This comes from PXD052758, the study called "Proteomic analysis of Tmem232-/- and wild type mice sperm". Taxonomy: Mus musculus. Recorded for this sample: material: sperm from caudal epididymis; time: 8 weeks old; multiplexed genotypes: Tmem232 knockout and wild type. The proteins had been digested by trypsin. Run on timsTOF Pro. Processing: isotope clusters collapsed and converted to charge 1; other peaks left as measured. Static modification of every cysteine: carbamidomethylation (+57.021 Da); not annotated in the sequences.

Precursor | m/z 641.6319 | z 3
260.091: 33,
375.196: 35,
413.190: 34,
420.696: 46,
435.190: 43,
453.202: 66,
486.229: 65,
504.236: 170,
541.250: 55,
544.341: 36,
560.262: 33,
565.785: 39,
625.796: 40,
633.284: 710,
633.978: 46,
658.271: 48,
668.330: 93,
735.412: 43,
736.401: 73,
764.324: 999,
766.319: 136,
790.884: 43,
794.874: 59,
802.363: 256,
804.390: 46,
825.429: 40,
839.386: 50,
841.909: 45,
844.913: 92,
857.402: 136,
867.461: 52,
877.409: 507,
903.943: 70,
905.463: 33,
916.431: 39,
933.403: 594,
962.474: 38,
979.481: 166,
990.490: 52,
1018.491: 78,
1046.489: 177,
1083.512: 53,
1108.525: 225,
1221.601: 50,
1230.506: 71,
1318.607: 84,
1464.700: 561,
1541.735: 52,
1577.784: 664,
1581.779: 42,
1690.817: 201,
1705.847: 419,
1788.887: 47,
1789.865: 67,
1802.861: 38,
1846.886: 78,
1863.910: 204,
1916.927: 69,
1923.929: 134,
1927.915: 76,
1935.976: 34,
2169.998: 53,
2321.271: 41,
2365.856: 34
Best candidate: FQHQGFGMLLMEEAER (99%)
PTMs: none | Theoretical neutral mass: 1921.8815 Da | Explained intensity: 43% | Bond coverage: 9 of 15 | Source protein: Elongator complex protein 3 (Elp3, Q9CZX0) | Position in protein: 492-507 | Measured neutral mass: 1921.874 Da | Residues whose order the peaks leave open: F1-H3, G5-G7, A14-R16
Fragment matches: {"375.196": "y3", "504.236": "y4", "633.284": "y5", "764.324": "y6", "877.409": "y7", "990.490": "y8", "413.190": "b3", "541.250": "b4", "802.363": "b7", "933.403": "b8", "1046.489": "b9", "486.229": "y4-H2O", "1018.491": "a9"}